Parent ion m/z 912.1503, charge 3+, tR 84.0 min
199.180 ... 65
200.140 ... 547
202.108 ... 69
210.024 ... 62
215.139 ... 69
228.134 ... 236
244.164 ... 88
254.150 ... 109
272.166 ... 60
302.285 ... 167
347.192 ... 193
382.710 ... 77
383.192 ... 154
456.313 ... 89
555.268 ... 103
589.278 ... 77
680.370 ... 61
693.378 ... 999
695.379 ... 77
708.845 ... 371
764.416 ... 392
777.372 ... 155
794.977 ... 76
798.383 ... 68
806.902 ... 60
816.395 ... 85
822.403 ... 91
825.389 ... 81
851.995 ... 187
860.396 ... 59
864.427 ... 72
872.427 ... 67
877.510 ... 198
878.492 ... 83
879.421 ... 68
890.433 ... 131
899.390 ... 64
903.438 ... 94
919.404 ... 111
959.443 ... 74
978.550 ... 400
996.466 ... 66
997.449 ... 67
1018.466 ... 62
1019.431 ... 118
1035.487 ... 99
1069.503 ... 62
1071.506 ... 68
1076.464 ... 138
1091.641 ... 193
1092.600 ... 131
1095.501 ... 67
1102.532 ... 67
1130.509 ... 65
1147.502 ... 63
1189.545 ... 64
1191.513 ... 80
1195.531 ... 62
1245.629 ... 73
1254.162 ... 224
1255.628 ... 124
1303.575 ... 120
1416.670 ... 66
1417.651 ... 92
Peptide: NLPGVETAC(+47.98)VDRLNLLTLAPGGHIGR
Reliability: 35%
Measured neutral mass: 2733.429 Da
Explained peaks: 693.378 y7, 347.192 y7(2+), 764.416 y8, 382.710 y8(2+), 877.510 y9, 978.550 y10, 1091.641 y11, 851.995 y16(2+), 1254.162 y24(2+), 228.134 b2, 1147.502 b11, 1303.575 b12, 1416.670 b13, 708.845 b13(2+), 822.403 b15(2+), 1245.629 y24-17(2+), 200.140 a2, 215.139 int(LT), 254.150 int(PGV), 383.192 int(PGVE)

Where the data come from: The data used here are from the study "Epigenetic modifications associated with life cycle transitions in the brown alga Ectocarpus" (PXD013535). The biological material was derived from Ectocarpus siliculosus. Experimental condition: strain: Ec32; material: histones from isolated nuclei; extract: acid-extracted histones, SDS-PAGE gel band, protease digest. Protein digestion was performed with trypsin. The peptide ions were fragmented by HCD; the mass spectrometer was Q Exactive HF-X.